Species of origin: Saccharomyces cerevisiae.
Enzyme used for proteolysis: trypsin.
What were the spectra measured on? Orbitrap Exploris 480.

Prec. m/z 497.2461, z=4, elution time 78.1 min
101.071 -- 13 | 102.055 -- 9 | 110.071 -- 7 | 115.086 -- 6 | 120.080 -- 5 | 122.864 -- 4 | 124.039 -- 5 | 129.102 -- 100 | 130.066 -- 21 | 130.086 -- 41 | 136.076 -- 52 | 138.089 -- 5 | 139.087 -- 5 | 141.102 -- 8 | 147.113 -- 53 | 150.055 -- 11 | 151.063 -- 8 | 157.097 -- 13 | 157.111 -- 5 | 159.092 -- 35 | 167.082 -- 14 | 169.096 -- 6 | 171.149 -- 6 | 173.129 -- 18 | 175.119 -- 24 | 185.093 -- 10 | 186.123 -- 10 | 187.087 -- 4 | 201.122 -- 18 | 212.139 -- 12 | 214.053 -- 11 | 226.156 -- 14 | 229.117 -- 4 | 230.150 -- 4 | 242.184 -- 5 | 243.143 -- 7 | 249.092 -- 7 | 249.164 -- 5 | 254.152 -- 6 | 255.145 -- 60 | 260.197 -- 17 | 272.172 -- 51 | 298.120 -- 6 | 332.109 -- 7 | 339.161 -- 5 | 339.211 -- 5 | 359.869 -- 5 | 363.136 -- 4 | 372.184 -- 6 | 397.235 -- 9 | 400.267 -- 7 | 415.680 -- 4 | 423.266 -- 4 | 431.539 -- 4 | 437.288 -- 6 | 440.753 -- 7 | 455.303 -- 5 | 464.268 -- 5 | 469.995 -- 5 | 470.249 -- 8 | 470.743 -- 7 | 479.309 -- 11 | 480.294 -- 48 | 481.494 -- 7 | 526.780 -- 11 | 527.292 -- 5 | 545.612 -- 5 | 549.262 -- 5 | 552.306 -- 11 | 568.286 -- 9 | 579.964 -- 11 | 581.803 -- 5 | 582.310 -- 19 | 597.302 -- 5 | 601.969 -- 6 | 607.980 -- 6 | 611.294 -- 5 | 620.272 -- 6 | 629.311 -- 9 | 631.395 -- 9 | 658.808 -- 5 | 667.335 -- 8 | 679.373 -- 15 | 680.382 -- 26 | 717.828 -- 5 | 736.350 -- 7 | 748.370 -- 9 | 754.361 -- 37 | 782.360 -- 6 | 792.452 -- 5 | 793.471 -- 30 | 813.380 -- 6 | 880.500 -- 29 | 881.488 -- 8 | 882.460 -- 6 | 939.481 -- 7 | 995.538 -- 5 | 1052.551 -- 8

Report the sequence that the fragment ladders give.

The precursor appears at m/z 497.2461 with charge 4+; its neutral mass is 1984.955 Da.

Reading the y ions from the C-terminus, with water plus a proton (19.018) as the start:
y1 147.113: +128.095 = K
y2 260.197: +113.084 = L/I
y3 423.266: +163.069 = Y
y4 552.306: +129.040 = E
y5 667.335: +115.029 = D
y6 754.361: +87.026 = S
y7 939.481: +185.120 = K(+57.02)
y8 1052.551: +113.070 = L/I
Last y -> MH+ (whole peptide): 933.41 = a gap that this step does not resolve

b ladder, read from the N-terminal end, beginning with a proton (1.007):
b2 249.092: +248.085 = possibly M(+15.99) + T
b3 363.136: +114.044 = N
b5 620.272: +257.136 = possibly A + W, or E + K, or R + T

b 620.272 plus y 1052.551 differs from the neutral mass plus two protons by 314.15 = possibly Q + W

Together the steps give <gap 248.085>N<gap 257.136><gap 314.15>LK(cam)SDEYLK, with each open stretch written as its mass. Mass does not tell L from I, so L stands for either.

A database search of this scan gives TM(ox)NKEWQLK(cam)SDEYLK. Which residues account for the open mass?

TM(ox) accounts for the 248.085 gap (calc. 248.083).
KE accounts for the 257.136 gap (calc. 257.138).
WQ accounts for the 314.15 gap (calc. 314.138).
The whole peptide comes to 1984.956 Da, against 1984.955 measured.

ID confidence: 0.85
Peak assignments:
101.071  immonium Q
102.055  immonium E
129.102  y1-H2O+
130.086  y1-NH3+
136.076  immonium Y
147.113  y1+
159.092  immonium W
185.093  b2-CH4SO+
242.184  y2-H2O+
249.092  b2+
260.197  y2+
332.109  int. SDE
363.136  b3+
423.266  y3+
470.249  y7++
526.780  y8++
552.306  y4+
579.964  y13+++
581.803  y9-H2O++
582.310  y9-NH3++
620.272  b5+
667.335  y5+
717.828  b11++
736.350  y6-H2O+
748.370  y11++
754.361  y6+
782.360  b12++
939.481  y7+
1052.551  y8+